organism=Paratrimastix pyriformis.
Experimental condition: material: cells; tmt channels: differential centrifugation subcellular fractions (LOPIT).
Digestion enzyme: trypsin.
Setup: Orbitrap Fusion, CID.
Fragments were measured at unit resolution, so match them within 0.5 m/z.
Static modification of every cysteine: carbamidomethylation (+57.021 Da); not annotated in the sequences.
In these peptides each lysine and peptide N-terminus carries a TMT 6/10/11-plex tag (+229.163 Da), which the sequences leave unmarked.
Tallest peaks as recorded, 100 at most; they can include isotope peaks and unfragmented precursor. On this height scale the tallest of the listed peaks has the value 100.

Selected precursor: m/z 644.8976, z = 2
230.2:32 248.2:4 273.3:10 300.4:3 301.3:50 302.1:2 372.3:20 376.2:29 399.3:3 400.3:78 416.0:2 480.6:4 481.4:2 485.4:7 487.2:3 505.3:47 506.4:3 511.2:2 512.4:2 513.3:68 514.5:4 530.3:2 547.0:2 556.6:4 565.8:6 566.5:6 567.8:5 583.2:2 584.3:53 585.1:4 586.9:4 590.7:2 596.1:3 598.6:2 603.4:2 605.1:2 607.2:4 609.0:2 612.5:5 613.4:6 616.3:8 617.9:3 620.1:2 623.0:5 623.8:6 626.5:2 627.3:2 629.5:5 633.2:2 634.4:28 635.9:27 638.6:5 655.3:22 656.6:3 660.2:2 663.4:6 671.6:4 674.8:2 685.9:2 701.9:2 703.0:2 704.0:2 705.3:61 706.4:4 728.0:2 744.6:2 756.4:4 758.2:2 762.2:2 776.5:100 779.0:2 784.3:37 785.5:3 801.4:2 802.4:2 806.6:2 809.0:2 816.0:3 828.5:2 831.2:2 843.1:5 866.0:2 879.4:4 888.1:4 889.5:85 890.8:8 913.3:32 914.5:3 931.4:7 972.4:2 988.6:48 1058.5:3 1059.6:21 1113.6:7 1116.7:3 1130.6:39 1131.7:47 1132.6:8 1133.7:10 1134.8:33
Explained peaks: 273.3 a1, 301.3 b1, 372.3 a2, 376.2 y1, 400.3 b2, 485.4 a3, 487.2 y2-18, 505.3 y2, 506.4 y2 isotope, 513.3 b3, 514.5 b3 isotope, 566.5 b4-18, 584.3 b4, 585.1 b4 isotope, 616.3 y3-18, 634.4 y3, 635.9 precursor-18(2+), 655.3 b5, 705.3 y4, 706.4 y4 isotope, 776.5 y5, 784.3 b6, 785.5 b6 isotope, 889.5 y6, 913.3 b7, 914.5 b7 isotope, 988.6 y7
Potential peptides:
  AVIAAEEK, probability 0.99
Chemical formula: C52[13C]8H103N11[15N]2O17 | Error: +0.2 ppm | Matched intensity: 68% | Organism: Paratrimastix pyriformis | Stretches of unproven order: none